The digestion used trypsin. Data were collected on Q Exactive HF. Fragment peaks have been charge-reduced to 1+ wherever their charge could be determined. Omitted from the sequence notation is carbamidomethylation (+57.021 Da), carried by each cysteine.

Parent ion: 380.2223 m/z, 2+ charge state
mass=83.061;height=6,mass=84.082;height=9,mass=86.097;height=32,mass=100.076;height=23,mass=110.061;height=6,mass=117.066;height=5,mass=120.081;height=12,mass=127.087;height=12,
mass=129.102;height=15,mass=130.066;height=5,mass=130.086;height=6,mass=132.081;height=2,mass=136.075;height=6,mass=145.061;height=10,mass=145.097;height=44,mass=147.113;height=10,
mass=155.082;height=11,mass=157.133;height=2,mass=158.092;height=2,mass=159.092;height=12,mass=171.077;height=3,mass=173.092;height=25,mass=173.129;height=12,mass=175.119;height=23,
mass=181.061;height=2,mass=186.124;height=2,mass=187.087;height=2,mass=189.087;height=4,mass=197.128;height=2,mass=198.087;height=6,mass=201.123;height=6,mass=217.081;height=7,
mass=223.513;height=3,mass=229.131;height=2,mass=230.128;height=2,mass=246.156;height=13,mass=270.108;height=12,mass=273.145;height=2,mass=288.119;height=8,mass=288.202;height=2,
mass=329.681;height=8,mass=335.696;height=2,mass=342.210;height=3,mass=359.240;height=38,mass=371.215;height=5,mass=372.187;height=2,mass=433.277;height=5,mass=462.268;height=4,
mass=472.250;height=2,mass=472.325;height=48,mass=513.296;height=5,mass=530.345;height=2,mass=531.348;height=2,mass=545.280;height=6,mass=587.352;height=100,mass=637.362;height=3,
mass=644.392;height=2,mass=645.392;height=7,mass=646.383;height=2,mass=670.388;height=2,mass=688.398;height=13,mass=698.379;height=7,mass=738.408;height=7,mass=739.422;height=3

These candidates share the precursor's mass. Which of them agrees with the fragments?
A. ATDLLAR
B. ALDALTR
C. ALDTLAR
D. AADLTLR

A: ATDLLAR.

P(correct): 99%
Peak identities: L/I immonium (86.097), a2 (145.097), b2-H2O (155.082), y1-NH3 (158.092), b2 (173.092), y1 (175.119), internal TD-CO (189.087), internal TD (217.081), y2-NH3 (229.131), y2 (246.156), b3-H2O (270.108), b3 (288.119), y6-H2O²⁺ (335.696), y3-NH3 (342.210), y3 (359.240), precursor-H2O²⁺ (371.215), y4 (472.325), y5 (587.352), y6-H2O (670.388), y6 (688.398)